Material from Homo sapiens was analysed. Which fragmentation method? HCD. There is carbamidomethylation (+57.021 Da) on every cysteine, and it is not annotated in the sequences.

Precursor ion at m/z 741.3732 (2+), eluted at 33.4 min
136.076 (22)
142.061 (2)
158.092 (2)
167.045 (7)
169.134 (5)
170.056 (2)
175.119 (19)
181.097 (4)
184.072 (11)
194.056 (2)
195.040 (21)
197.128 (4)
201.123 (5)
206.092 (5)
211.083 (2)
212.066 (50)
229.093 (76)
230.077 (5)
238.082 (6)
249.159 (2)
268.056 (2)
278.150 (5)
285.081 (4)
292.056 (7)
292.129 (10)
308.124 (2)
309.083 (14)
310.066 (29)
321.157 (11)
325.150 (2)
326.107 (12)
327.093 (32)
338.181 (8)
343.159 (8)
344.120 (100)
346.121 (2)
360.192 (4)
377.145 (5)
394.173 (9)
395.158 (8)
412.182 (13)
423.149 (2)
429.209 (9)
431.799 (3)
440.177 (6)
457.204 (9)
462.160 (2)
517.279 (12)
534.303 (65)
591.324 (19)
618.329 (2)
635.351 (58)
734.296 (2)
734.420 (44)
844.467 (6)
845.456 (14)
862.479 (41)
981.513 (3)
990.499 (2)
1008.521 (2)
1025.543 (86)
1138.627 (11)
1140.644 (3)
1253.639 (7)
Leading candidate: NNDIYQVTPVYR [99%]
Modifications: none
Elemental formula: C66H100N18O21
Error: +0.5 ppm
Intensity explained: 78%
Neutral mass: 1480.732 Da
Peak annotations: 136.08 = imm. Y; 158.09 = y1-NH3; 169.13 = int. PV-CO; 175.12 = y1; 197.13 = int. PV; 201.12 = int. VT; 211.08 = b2-H2O; 212.07 = b2-NH3; 229.09 = b2; 230.08 = int. ND; 292.13 = int. YQ; 321.16 = y2-NH3; 326.11 = b3-H2O; 327.09 = b3-NH3; 338.18 = y2; 343.16 = int. NDI; 344.12 = b3; 360.19 = int. PVY; 429.21 = a4; 440.18 = b4-NH3; 457.20 = b4; 517.28 = y4-NH3; 534.30 = y4; 618.33 = y5-NH3; 635.35 = y5; 734.42 = y6; 844.47 = y7-H2O; 845.46 = y7-NH3; 862.48 = y7; 1008.52 = y8-NH3; 1025.54 = y8; 1138.63 = y9